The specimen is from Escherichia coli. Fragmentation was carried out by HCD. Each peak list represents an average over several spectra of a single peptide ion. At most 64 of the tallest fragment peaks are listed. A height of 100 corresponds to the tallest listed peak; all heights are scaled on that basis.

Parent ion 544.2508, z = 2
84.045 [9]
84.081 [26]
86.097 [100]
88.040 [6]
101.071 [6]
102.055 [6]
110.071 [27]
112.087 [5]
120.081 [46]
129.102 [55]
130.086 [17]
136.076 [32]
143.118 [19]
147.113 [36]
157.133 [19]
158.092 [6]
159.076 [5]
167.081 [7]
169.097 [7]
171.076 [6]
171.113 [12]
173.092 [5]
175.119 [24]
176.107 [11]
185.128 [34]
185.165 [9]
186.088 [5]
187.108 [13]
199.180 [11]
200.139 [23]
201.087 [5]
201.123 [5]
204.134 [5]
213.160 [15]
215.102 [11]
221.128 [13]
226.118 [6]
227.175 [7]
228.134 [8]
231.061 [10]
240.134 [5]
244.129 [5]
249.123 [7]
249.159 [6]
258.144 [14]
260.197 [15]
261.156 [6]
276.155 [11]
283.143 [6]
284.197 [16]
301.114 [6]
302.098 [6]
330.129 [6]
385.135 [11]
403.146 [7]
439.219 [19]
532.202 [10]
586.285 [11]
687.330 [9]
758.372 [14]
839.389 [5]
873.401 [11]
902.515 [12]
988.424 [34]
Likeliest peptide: VN(deam)DATFYEK (firm)
Theoretical neutral mass: 1086.4870 Da; Explained intensity: 43%; Bond coverage: 8 of 8; From protein: N-acetyl-gamma-glutamyl-phosphate reductase (argC, P11446); Organism: Escherichia coli; Order not fixed by the main ion series: none
Labelled peaks:
  84.045 imm E-H2O
  84.081 imm K-NH3
  88.040 imm D
  102.055 imm E
  120.081 imm F
  129.102 y1-H2O
  130.086 y1-NH3
  136.076 imm Y
  147.113 y1
  187.108 a2
  215.102 b2
  258.144 y2-H2O
  276.155 y2
  302.098 int. N(deam)DA
  330.129 b3
  403.146 int. N(deam)DAT
  439.219 y3
  586.285 y4
  687.330 y5
  758.372 y6
  873.401 y7
  988.424 y8